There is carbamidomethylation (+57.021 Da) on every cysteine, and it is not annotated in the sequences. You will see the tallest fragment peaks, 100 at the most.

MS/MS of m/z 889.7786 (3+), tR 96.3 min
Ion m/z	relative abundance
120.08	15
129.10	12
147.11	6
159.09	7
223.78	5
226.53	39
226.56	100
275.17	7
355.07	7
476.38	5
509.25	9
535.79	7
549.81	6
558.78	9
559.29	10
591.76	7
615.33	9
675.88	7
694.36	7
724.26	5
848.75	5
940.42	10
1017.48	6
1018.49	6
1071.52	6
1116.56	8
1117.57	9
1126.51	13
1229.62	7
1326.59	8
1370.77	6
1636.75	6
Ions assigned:
mz,ion
120.08,Imm-F
129.10,y1-H2O
147.11,y1
159.09,Imm-W
275.17,y2
509.25,b10++
558.78,b11++
559.29,b11++ isotope
615.33,b12++
694.36,y6
940.42,y8
1116.56,b11
1117.57,b11 isotope
1126.51,y9
Plausible peptides:
  QGTKPATEGFVLIAQWMDGTNFQK	fairly confident, 90%
Modifications: none
Monoisotopic mass: 2666.3163 Da
Precursor error: -0.9 ppm
Intensity explained: 36%
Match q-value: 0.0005

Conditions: The sample under study is from Fomitopsis pinicola. The peptides result from digestion with trypsin. Data acquired on Orbitrap Exploris 480.